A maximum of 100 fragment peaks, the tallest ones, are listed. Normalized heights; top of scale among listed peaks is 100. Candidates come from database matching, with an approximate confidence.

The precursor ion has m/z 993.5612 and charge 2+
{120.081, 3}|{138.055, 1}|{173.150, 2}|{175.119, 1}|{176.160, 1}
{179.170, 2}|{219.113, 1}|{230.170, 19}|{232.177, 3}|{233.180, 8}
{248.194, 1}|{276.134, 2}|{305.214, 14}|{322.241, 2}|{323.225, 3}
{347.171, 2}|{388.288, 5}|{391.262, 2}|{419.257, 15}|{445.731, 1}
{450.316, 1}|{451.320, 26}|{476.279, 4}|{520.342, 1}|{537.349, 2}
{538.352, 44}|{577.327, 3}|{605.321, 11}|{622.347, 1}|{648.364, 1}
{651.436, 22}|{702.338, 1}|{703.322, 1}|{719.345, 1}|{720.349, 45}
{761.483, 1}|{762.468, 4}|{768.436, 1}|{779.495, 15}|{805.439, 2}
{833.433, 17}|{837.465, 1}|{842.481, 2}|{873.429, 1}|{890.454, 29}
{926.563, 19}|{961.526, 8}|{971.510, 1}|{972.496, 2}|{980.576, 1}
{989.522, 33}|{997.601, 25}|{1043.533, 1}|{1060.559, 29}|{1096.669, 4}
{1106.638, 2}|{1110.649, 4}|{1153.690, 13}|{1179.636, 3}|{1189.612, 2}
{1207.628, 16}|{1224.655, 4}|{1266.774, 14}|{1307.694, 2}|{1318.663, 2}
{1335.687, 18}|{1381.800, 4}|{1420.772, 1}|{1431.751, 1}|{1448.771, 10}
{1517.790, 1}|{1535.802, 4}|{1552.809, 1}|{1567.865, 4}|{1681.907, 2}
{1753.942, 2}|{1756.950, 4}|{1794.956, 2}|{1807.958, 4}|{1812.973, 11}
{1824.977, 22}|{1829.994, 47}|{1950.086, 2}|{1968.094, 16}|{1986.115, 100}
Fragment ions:
120.08: F immonium
219.11: internal-AF
276.13: internal-FQ
305.21: whole tag
347.17: internal-AFQ
391.26: a1
419.26: b1
451.32: y1
476.28: b2
520.34: y2-H2O
538.35: y2
577.33: a3
605.32: b3
651.44: y3
702.34: b4-H2O
703.32: b4-NH3
720.35: b4
761.48: y4-H2O
762.47: y4-NH3
779.50: y4
805.44: a5
833.43: b5
873.43: b6-NH3
890.45: b6
926.56: y5
961.53: a7
971.51: b7-H2O
972.50: b7-NH3
980.58: y6-NH3
989.52: b7
997.60: y6
1043.53: b8-NH3
1060.56: b8
1096.67: y7
1153.69: y8
1179.64: a9
1189.61: b9-H2O
1207.63: b9
1266.77: y9
1307.69: a10
1318.66: b10-NH3
1335.69: b10
1381.80: y10
1420.77: a11
1431.75: b11-NH3
1448.77: b11
1517.79: b12-H2O
1535.80: b12
1567.87: y12
1986.12: precursor
Best match: (tmtpro)-NGEDLGVAFQISK(tmtpro) [secure, 99%]
Formula: C76[13C]14H146N18[15N]4O27 | Calculated monoisotopic mass: 1985.1079 Da | Bond coverage: 12 of 12 | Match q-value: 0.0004 | Observed mass: 1985.108 Da | Residues the ladder does not order: none

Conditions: Organism of origin: Python bivittatus. Experimental condition: material: heart ventricle tissue; mixed: pooled feeding timepoints (TMT multiplex). Peptides were generated by digestion with trypsin. The mass spectrometer was Q Exactive HF-X. Processing: isotope clusters collapsed and converted to charge 1; other peaks left as measured.